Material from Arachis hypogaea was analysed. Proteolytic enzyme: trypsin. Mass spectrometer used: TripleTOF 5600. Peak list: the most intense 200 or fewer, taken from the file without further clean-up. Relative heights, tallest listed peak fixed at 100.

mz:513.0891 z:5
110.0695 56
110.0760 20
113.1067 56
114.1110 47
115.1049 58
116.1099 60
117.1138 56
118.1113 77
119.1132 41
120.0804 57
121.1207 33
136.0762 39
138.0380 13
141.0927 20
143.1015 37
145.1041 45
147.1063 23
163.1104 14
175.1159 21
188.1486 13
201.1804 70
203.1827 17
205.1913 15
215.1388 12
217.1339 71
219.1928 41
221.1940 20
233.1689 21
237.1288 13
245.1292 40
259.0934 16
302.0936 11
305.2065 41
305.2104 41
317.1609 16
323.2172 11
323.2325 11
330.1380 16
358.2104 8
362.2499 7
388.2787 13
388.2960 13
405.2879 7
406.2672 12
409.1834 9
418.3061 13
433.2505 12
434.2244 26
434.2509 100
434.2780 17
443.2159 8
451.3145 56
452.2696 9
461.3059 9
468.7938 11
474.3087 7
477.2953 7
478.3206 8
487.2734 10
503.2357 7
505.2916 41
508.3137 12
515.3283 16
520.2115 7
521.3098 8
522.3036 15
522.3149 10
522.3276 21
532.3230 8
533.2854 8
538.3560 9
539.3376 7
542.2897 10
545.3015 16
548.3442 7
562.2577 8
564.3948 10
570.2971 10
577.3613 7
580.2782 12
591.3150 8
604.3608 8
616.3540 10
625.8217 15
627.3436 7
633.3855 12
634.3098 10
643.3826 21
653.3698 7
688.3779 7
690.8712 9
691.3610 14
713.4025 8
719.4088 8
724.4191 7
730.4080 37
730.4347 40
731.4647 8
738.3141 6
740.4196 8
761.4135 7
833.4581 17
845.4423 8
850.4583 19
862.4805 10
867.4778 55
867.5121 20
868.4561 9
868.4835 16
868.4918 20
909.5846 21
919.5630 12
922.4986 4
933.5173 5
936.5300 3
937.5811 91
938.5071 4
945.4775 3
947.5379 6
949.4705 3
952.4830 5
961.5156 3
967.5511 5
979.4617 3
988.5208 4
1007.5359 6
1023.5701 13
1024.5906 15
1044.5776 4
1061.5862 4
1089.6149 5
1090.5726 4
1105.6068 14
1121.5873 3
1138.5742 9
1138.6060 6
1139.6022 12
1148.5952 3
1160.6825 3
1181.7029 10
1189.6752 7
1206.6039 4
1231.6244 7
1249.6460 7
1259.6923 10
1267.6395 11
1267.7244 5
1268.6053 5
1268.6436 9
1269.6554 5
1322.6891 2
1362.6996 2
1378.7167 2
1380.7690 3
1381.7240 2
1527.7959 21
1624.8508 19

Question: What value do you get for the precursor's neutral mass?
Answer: 2560.409 Da [(m/z − 1.00728) × 5].

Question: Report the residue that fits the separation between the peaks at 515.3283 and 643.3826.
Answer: The residue matching the gap of 128.0543 is glutamine (Q), residue mass 128.0586.

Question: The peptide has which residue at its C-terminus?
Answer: Arginine (R)

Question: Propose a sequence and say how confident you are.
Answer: (+304.21)-EAK(+304.21)PFIEDGVHSQNLIR
Reliability: 99%

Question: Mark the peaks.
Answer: b1 at 434.2509, b3 at 937.5811, tag reporter at 118.1113, tag reporter at 116.1099, tag reporter at 115.1049, imm H at 110.0695, tag reporter at 113.1067, tag reporter at 117.1138, y7 at 867.4778, tag reporter at 114.1110, tag reporter at 119.1132, intact tag at 305.2104, b2 at 505.2916, y6 at 730.4080, tag reporter at 121.1207, a3 at 909.5846, y5 at 643.3826, y1 at 175.1159, y13 at 1527.7959, y14 at 1624.8508, y7-NH3 at 850.4583, y4 at 515.3283, y7 13C at 868.4835, int(SQN) at 330.1380, y11-NH3 2+ at 625.8217, y9 at 1023.5701, b3-H2O at 919.5630, a1 at 406.2672, y11 at 1267.6395, y11 2+ at 634.3098, y14 3+ at 542.2897, b5 at 1181.7029, b2-H2O at 487.2734, y12 2+ at 690.8712, y10 at 1138.5742, y11 13C at 1268.6436, int(DGVH) at 409.1834, int(PFI) at 358.2104, y6-NH3 at 713.4025, y11-H2O at 1249.6460, a2 at 477.2953, b8-NH3 2+ at 761.4135, y11 13C2 at 1269.6554, y10-NH3 at 1121.5873, y12-H2O at 1362.6996

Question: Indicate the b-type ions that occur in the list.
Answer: b1, b2, b3 and b5.

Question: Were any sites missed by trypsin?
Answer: No site was missed.